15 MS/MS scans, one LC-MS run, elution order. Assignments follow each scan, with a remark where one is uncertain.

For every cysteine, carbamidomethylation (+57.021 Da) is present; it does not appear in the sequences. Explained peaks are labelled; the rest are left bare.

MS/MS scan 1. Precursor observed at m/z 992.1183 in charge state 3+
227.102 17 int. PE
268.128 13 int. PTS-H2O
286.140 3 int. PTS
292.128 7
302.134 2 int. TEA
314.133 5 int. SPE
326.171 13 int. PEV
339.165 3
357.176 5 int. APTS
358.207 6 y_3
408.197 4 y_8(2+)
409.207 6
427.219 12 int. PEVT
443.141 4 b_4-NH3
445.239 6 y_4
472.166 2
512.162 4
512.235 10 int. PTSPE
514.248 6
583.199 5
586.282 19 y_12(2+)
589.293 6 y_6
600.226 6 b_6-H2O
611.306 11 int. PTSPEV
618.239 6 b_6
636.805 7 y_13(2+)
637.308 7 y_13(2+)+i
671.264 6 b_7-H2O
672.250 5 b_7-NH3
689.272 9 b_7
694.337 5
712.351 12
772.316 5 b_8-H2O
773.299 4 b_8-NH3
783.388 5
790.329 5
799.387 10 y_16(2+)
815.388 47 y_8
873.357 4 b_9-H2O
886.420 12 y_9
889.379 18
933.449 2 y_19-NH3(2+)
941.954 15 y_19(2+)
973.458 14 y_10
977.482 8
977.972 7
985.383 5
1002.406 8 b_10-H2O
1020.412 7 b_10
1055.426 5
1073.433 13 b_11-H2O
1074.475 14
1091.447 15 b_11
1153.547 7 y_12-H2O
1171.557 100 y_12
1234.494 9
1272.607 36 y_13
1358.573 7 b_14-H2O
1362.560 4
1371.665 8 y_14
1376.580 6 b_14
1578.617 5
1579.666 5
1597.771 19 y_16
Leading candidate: QDDTSAATTEAPTSPEVTPTSAPEGSSPNK as its M+1 isotope
P(correct): 99%

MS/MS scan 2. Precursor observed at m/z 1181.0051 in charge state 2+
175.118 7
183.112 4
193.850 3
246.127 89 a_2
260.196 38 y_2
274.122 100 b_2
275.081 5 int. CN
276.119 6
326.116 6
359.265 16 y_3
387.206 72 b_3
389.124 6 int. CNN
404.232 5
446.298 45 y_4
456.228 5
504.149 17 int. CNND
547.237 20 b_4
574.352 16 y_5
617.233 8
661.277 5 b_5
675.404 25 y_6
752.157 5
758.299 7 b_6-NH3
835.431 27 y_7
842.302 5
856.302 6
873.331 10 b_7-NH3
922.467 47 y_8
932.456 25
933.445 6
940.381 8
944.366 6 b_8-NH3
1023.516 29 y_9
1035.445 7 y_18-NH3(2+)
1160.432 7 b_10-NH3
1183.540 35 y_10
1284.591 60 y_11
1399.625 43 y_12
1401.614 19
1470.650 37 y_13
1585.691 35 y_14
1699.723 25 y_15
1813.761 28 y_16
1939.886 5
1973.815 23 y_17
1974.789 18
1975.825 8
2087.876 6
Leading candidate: CLLCNNDADTCTSCTQSVLK as its M+1 isotope
P(correct): 99%

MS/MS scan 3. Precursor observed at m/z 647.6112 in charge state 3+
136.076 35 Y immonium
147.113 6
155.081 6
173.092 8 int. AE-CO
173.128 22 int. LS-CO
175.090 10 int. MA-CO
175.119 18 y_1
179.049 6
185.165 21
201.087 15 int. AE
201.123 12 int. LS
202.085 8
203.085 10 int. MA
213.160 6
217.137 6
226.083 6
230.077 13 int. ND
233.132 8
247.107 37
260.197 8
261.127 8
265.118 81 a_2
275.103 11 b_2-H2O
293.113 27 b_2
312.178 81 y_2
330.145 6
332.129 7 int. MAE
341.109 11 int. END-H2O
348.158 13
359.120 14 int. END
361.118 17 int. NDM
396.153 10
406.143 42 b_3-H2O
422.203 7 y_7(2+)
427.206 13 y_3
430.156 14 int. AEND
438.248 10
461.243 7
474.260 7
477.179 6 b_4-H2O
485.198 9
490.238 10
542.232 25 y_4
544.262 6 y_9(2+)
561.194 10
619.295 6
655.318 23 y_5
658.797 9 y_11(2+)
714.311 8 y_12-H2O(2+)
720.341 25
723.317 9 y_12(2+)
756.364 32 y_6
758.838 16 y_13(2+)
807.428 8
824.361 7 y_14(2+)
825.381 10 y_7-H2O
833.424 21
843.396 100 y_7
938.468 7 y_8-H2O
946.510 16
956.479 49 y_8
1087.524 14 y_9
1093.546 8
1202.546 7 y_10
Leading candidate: EYMAENDMLSTLDDHR as its M+1 isotope
P(correct): 99%

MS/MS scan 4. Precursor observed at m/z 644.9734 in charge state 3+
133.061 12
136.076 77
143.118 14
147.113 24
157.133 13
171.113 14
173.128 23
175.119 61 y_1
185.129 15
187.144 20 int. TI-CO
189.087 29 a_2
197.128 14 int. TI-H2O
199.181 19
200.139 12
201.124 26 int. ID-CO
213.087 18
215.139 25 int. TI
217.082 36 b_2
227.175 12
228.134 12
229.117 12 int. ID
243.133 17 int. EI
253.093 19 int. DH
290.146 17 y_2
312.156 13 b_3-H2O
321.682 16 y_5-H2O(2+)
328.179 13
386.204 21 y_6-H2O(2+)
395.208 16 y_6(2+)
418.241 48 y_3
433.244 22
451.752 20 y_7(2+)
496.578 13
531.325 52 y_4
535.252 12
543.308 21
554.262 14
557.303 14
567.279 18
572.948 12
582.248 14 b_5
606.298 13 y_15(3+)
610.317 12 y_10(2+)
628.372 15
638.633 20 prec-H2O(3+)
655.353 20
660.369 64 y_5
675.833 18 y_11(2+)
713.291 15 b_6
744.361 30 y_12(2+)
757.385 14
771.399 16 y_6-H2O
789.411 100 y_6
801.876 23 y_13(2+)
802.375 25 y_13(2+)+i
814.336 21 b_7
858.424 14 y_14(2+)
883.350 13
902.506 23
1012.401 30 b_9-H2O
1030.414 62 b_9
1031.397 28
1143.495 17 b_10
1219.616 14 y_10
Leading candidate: DTIDHMTSEIEELKDR as its M+1 isotope
P(correct): 99%

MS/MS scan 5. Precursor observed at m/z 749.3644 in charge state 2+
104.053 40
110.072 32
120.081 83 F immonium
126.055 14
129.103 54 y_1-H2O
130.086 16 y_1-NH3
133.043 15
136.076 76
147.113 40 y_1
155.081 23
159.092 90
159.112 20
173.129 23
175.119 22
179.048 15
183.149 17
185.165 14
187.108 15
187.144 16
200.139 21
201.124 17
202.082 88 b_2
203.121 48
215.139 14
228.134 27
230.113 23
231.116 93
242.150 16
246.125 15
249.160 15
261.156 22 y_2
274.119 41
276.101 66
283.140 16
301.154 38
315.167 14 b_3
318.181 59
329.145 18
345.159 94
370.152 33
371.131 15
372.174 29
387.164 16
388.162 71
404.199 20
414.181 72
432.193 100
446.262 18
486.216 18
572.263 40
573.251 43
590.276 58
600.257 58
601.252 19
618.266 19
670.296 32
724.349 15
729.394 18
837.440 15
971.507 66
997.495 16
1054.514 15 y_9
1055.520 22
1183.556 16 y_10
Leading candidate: SNIEADLEPFVNK with a sodium ion in place of a proton (+21.982 Da); the site is not settled
P(correct): 40%

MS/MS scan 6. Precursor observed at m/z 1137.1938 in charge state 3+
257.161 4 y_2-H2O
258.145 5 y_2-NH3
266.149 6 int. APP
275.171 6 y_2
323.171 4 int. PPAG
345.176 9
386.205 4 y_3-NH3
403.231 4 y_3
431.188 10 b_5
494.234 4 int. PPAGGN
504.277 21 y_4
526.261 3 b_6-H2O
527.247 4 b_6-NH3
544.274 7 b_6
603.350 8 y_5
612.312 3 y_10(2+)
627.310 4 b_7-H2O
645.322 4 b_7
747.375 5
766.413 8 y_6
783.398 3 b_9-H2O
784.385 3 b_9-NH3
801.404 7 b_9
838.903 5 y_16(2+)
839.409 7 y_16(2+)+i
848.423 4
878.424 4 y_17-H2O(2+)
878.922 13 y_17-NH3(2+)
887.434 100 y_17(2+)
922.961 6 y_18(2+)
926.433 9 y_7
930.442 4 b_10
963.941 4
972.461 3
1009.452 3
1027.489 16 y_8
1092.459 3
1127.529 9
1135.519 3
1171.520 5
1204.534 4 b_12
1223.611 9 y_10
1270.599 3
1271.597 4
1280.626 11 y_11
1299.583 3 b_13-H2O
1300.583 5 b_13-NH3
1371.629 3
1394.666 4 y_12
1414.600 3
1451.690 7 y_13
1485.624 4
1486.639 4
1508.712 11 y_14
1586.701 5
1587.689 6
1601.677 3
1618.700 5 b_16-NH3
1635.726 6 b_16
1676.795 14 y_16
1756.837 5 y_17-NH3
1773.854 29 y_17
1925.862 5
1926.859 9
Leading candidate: ASSNAITGVENCISCAPPAGGNGPVTCYVTQQK as its M+1 isotope
P(correct): 99%

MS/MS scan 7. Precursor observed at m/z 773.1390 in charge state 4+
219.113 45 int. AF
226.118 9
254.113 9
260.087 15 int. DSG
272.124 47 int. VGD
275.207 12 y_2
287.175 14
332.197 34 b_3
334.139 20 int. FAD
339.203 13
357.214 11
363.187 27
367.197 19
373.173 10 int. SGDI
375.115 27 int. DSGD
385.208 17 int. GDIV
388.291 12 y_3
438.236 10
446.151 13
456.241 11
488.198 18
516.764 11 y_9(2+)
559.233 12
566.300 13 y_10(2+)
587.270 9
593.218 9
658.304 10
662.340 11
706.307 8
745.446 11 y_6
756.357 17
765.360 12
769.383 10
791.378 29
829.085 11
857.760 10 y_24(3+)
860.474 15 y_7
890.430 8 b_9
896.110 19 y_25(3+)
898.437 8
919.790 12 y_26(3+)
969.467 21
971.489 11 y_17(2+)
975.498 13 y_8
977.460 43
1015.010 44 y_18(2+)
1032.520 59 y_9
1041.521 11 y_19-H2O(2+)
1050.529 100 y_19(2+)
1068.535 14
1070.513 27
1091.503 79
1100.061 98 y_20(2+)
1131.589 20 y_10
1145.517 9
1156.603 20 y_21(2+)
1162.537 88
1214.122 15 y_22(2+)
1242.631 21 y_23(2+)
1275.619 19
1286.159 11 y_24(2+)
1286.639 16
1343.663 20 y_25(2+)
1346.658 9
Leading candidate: LAFADSGDIVASERPVEAEVGDDEEVLKK as its M+1 isotope
P(correct): 99%

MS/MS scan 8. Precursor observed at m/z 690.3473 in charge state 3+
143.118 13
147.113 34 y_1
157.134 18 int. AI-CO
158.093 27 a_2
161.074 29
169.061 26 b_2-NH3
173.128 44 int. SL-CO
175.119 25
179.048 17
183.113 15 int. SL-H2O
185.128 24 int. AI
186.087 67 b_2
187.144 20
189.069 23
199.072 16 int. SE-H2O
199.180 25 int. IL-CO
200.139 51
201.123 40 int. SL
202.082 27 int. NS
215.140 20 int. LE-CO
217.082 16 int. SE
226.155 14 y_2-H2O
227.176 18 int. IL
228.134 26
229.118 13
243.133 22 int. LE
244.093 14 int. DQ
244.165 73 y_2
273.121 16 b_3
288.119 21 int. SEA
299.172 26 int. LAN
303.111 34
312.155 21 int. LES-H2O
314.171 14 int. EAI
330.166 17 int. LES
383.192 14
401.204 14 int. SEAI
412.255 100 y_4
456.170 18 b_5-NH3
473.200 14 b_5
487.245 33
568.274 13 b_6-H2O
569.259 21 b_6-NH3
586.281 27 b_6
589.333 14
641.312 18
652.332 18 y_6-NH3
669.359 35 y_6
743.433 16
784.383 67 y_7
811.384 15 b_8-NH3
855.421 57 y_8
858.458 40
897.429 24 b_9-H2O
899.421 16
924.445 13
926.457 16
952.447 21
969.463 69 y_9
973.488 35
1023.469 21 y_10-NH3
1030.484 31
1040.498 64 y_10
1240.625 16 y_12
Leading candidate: ANSEAILESLANADQEPAPK as its M+1 isotope
P(correct): 99%

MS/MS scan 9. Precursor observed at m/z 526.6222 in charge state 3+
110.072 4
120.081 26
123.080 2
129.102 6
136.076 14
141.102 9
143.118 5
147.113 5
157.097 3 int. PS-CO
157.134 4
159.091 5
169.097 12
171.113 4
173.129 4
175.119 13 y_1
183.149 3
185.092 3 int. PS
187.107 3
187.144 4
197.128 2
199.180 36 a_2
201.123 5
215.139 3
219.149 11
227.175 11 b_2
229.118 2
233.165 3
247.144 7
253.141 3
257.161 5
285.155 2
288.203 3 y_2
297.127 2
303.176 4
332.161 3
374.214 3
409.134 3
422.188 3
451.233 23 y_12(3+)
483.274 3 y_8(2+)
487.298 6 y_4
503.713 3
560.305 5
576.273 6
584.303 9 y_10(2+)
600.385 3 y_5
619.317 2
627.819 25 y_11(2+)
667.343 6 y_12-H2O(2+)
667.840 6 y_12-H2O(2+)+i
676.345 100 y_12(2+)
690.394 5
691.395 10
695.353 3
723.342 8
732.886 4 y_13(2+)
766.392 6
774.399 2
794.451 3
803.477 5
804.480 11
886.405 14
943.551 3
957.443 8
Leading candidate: ILPSSDTELLAQLR, carrying a sodium ion in place of a proton (+21.982 Da) at an undetermined site
P(correct): 90%

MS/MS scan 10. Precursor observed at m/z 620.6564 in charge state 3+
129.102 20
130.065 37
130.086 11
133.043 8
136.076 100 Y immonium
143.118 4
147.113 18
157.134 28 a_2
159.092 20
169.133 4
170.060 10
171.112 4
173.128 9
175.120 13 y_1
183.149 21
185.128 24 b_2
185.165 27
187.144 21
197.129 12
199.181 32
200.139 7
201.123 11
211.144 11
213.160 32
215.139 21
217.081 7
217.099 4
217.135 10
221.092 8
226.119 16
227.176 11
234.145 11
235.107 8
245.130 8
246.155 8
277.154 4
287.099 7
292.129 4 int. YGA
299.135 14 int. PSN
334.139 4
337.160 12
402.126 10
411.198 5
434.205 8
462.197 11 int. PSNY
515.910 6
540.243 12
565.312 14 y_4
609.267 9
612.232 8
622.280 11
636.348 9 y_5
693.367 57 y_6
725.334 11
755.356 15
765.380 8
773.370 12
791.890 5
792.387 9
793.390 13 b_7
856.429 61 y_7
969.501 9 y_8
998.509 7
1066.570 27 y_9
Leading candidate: ALFPSNYPIYGAYNIR as its M+1 isotope
P(correct): 99%

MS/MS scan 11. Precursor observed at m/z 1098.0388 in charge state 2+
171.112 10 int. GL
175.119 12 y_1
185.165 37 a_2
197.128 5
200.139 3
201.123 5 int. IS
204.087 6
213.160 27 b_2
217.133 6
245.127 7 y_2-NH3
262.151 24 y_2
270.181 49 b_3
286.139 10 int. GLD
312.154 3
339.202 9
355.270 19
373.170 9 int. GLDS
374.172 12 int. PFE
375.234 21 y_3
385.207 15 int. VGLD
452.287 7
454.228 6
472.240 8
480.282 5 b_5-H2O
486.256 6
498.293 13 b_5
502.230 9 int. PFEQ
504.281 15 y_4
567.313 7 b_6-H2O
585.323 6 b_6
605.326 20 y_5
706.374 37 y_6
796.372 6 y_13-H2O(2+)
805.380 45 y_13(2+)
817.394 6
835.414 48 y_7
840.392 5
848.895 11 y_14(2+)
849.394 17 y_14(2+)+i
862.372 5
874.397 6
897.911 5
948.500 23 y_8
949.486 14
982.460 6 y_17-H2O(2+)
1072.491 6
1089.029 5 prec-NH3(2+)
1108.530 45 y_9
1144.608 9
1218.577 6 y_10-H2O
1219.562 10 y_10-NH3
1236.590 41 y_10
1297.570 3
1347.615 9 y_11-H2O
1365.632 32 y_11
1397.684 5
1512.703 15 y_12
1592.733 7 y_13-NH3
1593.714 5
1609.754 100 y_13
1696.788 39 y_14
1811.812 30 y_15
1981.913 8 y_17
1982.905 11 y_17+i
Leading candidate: LVGLDSPFEQCIETTEISR as its M+1 isotope
P(correct): 99%

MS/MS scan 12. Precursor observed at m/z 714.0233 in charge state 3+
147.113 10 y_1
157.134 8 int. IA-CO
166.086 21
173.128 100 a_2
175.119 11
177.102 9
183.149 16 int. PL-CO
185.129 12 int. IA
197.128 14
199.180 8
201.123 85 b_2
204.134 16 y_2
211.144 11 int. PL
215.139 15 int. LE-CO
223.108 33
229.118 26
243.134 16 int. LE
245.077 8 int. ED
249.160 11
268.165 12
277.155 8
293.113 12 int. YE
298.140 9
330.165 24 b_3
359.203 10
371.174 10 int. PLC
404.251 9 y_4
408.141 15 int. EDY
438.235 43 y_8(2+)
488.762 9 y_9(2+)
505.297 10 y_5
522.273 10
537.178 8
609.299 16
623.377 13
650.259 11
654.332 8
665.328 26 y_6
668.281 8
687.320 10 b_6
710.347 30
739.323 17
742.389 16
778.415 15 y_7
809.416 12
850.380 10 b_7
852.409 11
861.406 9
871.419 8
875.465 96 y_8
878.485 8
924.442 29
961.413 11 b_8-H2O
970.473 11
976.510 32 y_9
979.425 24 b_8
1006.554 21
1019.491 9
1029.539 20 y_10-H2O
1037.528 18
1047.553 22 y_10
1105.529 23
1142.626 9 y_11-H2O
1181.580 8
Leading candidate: SLELEDYEIATPLCTTVGK as its M+1 isotope
P(correct): 99%

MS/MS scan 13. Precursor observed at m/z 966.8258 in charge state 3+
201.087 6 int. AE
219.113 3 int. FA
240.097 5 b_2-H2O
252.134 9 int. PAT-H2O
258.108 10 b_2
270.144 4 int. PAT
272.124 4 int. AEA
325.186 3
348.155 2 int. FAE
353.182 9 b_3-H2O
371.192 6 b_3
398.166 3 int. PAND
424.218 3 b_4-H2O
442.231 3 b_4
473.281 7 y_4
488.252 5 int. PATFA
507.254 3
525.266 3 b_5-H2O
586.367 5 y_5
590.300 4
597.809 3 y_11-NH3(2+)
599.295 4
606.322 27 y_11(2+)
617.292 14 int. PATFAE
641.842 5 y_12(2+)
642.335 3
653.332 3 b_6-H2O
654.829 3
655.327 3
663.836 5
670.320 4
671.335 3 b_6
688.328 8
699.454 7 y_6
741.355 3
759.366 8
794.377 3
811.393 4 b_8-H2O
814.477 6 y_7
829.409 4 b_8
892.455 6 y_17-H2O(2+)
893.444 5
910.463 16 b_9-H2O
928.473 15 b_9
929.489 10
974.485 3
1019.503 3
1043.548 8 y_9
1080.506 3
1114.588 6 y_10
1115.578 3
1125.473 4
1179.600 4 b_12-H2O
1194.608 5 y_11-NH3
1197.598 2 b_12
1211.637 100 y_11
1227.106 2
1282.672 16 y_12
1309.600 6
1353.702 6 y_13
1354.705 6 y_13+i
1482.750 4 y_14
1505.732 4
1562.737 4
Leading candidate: EQLATQGTVPATFAEAAPANDDLINALR as its M+1 isotope
P(correct): 99%

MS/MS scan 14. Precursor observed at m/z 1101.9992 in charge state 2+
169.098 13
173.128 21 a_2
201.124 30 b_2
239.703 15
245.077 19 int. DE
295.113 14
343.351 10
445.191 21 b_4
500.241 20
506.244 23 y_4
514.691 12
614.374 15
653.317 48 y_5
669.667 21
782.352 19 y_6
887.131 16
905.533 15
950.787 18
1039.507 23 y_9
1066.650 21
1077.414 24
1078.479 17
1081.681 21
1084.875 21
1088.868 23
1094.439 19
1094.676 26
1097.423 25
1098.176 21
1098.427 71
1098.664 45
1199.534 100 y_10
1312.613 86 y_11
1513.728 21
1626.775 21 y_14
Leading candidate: TVDEMNSLICSAVEFTEEK as its M+1 isotope
P(correct): 99%

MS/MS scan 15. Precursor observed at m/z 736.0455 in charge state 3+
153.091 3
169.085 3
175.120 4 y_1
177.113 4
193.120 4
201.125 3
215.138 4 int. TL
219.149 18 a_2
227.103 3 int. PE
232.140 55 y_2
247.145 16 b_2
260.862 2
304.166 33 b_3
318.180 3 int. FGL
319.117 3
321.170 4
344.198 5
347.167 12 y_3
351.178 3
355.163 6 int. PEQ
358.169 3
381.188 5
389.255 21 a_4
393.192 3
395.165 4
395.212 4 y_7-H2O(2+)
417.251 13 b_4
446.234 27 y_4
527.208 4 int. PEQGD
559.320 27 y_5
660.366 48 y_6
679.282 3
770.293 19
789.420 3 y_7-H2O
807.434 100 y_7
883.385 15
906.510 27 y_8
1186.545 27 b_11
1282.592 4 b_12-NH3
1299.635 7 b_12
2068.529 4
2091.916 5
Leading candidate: VFGLPEQGDENLVFTLVDGR as its M+1 isotope
P(correct): 99%

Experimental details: Organism of origin: Giardia lamblia ATCC 50803. Sample details: material: trophozoite cells; medium: TYI-S-33; strain: WB-C6; genotype: parental, metronidazole sensitive. Enzyme: trypsin. How were the spectra acquired? On Q Exactive Plus, using HCD.